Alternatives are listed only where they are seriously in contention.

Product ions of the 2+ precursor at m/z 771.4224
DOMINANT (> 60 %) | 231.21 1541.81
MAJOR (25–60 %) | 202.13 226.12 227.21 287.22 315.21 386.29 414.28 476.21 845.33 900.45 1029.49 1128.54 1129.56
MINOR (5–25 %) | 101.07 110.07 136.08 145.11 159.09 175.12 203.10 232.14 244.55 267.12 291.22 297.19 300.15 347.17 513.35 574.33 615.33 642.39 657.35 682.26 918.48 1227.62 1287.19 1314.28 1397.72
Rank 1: [+144.1021]-GLVVEGWAPQWR
ID confidence: secure
Molecular formula: C70[13C]3H108N19[15N]O17
Calculated monoisotopic mass: 1540.8272 Da
Precursor error: +2.0 ppm
Matched intensity: 48%
Backbone bonds with an ion: 7 of 11
Precursor neutral mass: 1540.830 Da
Interpreted peaks: 101.07: immonium Q; 145.11: cleaved tag; 159.09: immonium W; 175.12: y(1); 202.13: b(1); 226.12: PQ internal; 287.22: a(2); 315.21: b(2); 386.29: a(3); 414.28: b(3); 513.35: b(4); 642.39: b(5); 657.35: y(5); 900.45: y(7); 1029.49: y(8); 1128.54: y(9); 1227.62: y(10)

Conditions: Species in the dataset: Triticum aestivum and Triticum turgidum subsp. durum. Conditions of this sample: material: wholemeal flour (grain); extract: total extractable protein (50% 1-propanol, Tris-HCl, DTT), tryptic peptides; itraq mix: control cultivar (114, 116) and ATI-silenced line (115, 117). Proteins were cut into peptides with trypsin. Instrument: Q Exactive HF.